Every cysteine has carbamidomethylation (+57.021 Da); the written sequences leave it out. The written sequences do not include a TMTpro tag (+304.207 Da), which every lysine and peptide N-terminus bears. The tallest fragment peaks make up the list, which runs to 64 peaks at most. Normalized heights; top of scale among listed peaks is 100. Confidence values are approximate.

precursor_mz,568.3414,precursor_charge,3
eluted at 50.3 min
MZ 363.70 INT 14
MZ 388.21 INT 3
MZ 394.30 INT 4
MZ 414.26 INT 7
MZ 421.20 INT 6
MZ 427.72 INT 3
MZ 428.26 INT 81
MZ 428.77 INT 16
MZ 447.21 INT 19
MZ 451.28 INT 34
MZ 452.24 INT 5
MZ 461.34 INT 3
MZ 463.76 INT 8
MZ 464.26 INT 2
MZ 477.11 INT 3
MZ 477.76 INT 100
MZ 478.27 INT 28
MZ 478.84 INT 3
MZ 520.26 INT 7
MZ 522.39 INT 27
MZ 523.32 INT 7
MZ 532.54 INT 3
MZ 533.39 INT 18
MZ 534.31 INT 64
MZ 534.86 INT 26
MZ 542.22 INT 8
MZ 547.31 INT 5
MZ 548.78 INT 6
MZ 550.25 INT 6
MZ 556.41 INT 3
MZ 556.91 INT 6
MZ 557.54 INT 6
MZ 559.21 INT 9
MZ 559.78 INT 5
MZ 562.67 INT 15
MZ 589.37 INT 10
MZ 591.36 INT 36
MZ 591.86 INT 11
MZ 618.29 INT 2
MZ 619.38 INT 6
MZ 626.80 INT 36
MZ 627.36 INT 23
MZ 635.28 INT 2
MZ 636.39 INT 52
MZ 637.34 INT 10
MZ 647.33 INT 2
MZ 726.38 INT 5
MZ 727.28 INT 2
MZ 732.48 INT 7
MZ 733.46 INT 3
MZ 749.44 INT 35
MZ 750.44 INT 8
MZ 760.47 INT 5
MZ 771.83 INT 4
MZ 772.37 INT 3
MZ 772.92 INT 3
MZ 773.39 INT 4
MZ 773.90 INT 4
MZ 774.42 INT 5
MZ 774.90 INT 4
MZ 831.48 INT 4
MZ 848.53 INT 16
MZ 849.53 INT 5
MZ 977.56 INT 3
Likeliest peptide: GVQHEVLNAK (confident, 99%)
Modifications: only the fixed ones
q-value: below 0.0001
Explained peaks: 451.28 [y1 +K] | 522.39 [y2 +A] | 636.39 [y3 +N] | 749.44 [y4 +L] | 848.53 [y5 +V] | 977.56 [y6 +E] | 461.34 [b2 +GV] | 589.37 [b3 +Q] | 726.38 [b4 +H] | 363.70 [b4++] | 428.26 [b5++ +E] | 477.76 [b6++ +V] | 534.31 [b7++ +L] | 591.36 [b8++ +N] | 626.80 [b9++ +A] | 619.38 [y3-NH3] | 732.48 [y4-NH3] | 562.67 [precursor-H2O+++] | 452.24 [y1 isotope] | 523.32 [y2 isotope] | 637.34 [y3 isotope] | 727.28 [b4 isotope] | 733.46 [y4-NH3 isotope] | 750.44 [y4 isotope] | 849.53 [y5 isotope]

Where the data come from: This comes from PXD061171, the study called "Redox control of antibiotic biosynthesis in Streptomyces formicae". The sample was taken from Streptomyces formicae. Digested with trypsin. Instrument and fragmentation method: Orbitrap Eclipse, CID. Low-resolution MS/MS; allow 0.5 m/z on fragment masses.